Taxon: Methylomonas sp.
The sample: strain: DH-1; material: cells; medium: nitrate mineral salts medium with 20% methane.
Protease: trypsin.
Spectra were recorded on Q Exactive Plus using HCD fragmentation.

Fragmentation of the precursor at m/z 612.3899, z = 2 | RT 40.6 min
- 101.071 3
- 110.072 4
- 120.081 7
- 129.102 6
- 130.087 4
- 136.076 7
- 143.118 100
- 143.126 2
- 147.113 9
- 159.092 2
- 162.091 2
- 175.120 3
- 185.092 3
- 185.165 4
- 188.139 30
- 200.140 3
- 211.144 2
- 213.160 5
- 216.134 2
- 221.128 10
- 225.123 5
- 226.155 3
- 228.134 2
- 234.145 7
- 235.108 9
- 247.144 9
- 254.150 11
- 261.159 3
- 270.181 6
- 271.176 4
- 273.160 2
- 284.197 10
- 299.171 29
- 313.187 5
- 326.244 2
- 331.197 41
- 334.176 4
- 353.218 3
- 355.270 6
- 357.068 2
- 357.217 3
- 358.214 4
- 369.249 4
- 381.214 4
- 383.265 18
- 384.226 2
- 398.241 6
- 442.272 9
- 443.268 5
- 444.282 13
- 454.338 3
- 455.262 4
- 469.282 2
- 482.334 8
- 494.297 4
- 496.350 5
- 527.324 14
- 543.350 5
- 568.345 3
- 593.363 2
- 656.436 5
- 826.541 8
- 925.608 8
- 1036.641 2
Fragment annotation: a1 at 143.118 | y3 at 331.197 | b2 at 299.171 | int VGII at 383.265 | y4 at 444.282 | int GII at 284.197 | y1 at 147.113 | y9 at 925.608 | y8 at 826.541 | y2 at 234.145 | b3 at 398.241 | y1-H2O at 129.102 | int VGI at 270.181 | int IV at 213.160 | y5 at 543.350 | y3-H2O at 313.187 | y6 at 656.436 | b4 at 455.262 | a2 at 271.176 | int IV-CO at 185.165 | b3-NH3 at 381.214 | y1-NH3 at 130.087 | int QV-CO at 200.140 | imm(Q) at 101.071 | b5 at 568.345 | int PS at 185.092 | y10-NH3 at 1036.641 | int QV at 228.134 | y2-H2O at 216.134 | int LP at 211.144 | int IIV at 326.244
Top hit: [Carbamidomethyl]-LQVGIIVLPSK
Confidence: moderate
Neutral mass: 1222.765 Da